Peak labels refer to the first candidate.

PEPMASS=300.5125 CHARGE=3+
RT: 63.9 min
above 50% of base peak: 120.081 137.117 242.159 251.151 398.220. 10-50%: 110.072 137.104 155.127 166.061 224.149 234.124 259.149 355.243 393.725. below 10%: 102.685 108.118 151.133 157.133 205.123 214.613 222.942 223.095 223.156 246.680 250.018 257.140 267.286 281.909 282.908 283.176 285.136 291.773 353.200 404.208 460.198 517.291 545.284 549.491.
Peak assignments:
imm(F) 120.081
b3 398.220
b2 251.151
y2 242.159
y1-H2O 137.117
y1 155.127
imm(H) 110.072
y2-H2O 224.149
y3 355.243
y6^2 393.725
a4 517.291
int(HF) 285.136
b4 545.284
a2 223.156
int(HF-CO) 257.140
Putative peptide: IHFFLSK[Label:13C(6)15N(2)] (99%)
Molecular formula: C39[13C]6H66N8[15N]2O9
Matched intensity: 75%
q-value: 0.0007
Protein match: Protein DEK (DEK, P35659)
Residues: 94-100
Taxon: Homo sapiens
Measured neutral mass: 898.516 Da
Order taken from the database: none

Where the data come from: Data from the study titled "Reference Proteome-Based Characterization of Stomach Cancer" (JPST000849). Taxon: Homo sapiens. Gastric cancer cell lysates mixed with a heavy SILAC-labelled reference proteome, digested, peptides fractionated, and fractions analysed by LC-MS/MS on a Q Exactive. Sample details: strain: SNU-1; material: cells; health: stomach cancer; fraction: fraction 7. The digest was prepared with trypsin. The instrument was Q Exactive, and the fragmentation method was HCD.